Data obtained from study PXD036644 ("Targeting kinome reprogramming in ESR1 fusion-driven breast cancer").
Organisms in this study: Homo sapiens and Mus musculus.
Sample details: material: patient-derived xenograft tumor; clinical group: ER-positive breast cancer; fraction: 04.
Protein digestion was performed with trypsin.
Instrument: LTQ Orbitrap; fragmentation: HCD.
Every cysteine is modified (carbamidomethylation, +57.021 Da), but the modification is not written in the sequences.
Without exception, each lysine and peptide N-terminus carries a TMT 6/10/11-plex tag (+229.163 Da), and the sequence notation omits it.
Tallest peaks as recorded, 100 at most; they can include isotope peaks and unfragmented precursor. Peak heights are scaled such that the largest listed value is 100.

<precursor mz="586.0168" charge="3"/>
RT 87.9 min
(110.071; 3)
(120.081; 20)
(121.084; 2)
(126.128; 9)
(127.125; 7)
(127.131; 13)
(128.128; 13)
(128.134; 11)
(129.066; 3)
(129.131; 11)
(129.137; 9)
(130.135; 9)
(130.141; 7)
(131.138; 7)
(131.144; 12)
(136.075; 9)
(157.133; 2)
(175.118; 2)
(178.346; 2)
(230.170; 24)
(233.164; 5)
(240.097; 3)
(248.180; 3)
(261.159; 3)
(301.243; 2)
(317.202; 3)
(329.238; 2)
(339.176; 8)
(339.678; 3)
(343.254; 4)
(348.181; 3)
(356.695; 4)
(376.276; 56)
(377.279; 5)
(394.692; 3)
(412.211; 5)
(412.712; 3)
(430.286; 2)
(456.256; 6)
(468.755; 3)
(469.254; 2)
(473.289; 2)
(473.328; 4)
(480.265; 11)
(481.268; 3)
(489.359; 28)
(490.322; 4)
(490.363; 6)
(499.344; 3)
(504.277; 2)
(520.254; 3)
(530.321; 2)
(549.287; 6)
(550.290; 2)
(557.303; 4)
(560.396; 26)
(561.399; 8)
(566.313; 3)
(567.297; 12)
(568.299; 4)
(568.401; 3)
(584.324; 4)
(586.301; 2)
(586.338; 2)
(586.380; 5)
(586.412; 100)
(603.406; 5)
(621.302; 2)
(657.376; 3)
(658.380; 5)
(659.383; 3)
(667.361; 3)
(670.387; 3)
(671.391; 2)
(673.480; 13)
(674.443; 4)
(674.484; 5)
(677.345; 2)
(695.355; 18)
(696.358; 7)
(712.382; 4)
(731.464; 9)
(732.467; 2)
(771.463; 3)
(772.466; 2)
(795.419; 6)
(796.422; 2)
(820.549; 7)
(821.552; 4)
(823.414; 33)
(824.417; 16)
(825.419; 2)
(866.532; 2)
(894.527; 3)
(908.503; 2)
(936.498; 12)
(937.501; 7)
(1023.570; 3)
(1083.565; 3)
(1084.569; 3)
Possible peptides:
#1 SYSQQLFLALK 99%
Chemical formula: C77[13C]8H136N16[15N]2O21
Calculated monoisotopic mass: 1755.0337 Da
Error: -2.9 ppm
Explained intensity: 64%
Observed mass: 1755.029 Da
Order taken from the database: none
What each peak is: 120.08 = imm F, 121.08 = imm F 13C, 126.13 = reporter ion, 127.13 = reporter ion, 127.13 = reporter ion, 128.13 = reporter ion, 128.13 = reporter ion, 129.13 = reporter ion, 129.14 = reporter ion, 130.14 = reporter ion, 130.14 = reporter ion, 131.14 = reporter ion, 131.14 = reporter ion, 136.08 = imm Y, 230.17 = cleaved tag, 233.16 = internal LF-28, 261.16 = internal LF, 317.20 = b1, 376.28 = y1, 377.28 = y1 13C, 480.27 = b2, 481.27 = b2 13C, 489.36 = y2, 490.36 = y2 13C, 549.29 = b3-18, 550.29 = b3-18 13C, 560.40 = y3, 561.40 = y3 13C, 567.30 = b3, 568.30 = b3 13C, 667.36 = a4, 673.48 = y4, 674.48 = y4 13C, 677.35 = b4-18, 695.36 = b4, 696.36 = b4 13C, 795.42 = a5, 796.42 = a5 13C, 820.55 = y5, 821.55 = y5 13C, 823.41 = b5, 824.42 = b5 13C, 825.42 = b5 13C2, 908.50 = a6, 936.50 = b6, 937.50 = b6 13C, 1083.57 = b7, 1084.57 = b7 13C